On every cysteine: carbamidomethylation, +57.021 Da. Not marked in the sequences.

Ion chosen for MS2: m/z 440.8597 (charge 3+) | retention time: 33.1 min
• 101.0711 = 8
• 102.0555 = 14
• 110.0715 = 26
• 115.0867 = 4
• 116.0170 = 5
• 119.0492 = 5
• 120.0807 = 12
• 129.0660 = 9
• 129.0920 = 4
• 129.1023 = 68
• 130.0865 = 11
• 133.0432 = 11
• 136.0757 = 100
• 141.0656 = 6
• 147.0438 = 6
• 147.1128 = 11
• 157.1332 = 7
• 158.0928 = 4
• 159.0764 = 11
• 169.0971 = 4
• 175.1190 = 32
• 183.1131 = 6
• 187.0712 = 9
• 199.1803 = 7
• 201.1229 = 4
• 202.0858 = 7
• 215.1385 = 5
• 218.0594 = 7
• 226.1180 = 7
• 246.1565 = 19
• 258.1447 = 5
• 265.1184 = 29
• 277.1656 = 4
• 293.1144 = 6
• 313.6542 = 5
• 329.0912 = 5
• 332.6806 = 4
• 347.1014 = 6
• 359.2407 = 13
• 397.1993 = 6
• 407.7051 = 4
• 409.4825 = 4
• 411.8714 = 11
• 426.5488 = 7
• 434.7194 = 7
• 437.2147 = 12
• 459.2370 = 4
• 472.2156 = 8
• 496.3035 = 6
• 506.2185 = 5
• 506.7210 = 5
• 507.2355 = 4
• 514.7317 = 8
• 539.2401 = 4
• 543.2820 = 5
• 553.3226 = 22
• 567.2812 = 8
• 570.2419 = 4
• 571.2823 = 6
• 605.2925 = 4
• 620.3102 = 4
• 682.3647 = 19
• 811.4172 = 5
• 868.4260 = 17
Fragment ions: imm. Y 136.0757; y1 175.1190; a2 265.1184; imm. H 110.0715; y5 553.3226; y2 246.1565; y6 682.3647; y8 868.4260; imm. E 102.0555; y3 359.2407; int(EGHL) 437.2147; imm. C(cam) 133.0432; int(GE-CO) 159.0764; int(GE) 187.0712; y9^2 514.7317; y8^2 434.7194; int(CG) 218.0594; y4 496.3035; int(ECG) 347.1014; b2 293.1144; y7-H2O^2 397.1993; y7 811.4172; y9-NH3^2+i 506.7210; int(ECG-H2O) 329.0912; y9-NH3^2 506.2185; y5^2 277.1656; y6-H2O^2 332.6806; y1-NH3 158.0928; y10-H2O^2 570.2419
Sequences that fit:
1. YECGEEGHLAR (secure)
Formula: C54H81N17O20S
Calculated mass: 1319.5564 Da
Matched intensity: 60%
Bonds covered: 9 of 10
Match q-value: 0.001
From protein: CCHC-type domain-containing protein (DPMN_000110, A0A9D4RP81)
Precursor neutral mass: 1319.557 Da
Peptide ends: one end was not made by the enzyme
Order not shown by the fragments: Y1-E2

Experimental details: Taxonomy: Dreissena rostriformis bugensis. Conditions of this sample: material: digestive gland. Cleavage enzyme: trypsin. Acquisition was done on Q Exactive HF-X.